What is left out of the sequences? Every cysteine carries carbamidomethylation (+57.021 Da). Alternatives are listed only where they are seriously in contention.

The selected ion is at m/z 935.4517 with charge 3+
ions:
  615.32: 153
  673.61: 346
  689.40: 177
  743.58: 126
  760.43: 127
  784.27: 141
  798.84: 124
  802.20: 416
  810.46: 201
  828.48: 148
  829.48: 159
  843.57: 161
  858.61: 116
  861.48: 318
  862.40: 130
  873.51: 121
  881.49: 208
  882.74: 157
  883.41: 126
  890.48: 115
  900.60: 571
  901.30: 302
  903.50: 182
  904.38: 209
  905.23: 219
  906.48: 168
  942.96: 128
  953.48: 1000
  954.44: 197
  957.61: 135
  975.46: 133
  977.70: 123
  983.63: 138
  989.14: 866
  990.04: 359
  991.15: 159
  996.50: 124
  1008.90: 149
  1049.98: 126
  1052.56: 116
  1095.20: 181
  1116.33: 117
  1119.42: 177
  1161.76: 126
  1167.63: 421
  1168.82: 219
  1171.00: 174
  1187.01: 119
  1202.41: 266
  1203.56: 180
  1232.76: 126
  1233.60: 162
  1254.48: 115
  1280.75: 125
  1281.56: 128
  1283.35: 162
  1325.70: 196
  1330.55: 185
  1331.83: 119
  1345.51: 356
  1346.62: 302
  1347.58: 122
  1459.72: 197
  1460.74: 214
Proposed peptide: LLGADSATVFNIQEPEEETANQEYK(+8)
Reliability: very high, 99%
Formula: C115[13C]6H186N28[15N]2O46
Error: +1.9 ppm
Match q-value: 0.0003
Protein: Palladin (PALLD, Q8WX93)
Residues: 936-960
Species: Homo sapiens
Fragment assignments: 689.40 (y(5)) | 760.43 (y(6) +A) | 861.48 (y(7) +T) | 1119.42 (y(9) +EE) | 1345.51 (y(11) +PE) | 802.20 (y(13)++ +QE) | 858.61 (y(14)++ +I) | 989.14 (y(16)++ +FN) | 1167.63 (y(20)++) | 828.48 (b(9)) | 975.46 (b(10) +F) | 1202.41 (b(12) +NI) | 1330.55 (b(13) +Q) | 1459.72 (b(14) +E) | 843.57 (b(16)++ +PE) | 1325.70 (b(24)++) | 862.40 (y(7) 13C) | 1203.56 (b(12) 13C) | 1346.62 (y(11) 13C) | 1460.74 (b(14) 13C)

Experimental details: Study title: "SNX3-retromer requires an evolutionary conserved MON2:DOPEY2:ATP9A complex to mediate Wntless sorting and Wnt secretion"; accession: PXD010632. This one is from Homo sapiens. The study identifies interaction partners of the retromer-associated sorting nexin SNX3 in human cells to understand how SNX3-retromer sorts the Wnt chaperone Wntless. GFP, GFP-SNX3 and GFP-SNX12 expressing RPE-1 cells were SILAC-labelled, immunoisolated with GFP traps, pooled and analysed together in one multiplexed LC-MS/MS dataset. Conditions of this sample: strain: RPE-1; material: cell lysate; extract: GFP nanotrap immunoprecipitation; silac channels: GFP (light), GFP-SNX3 (medium), GFP-SNX12 (heavy). Cleavage enzyme: trypsin. MS instrument: LTQ Orbitrap Velos | fragmentation: CID. Fragment masses are of low resolution, good to about 0.5 m/z.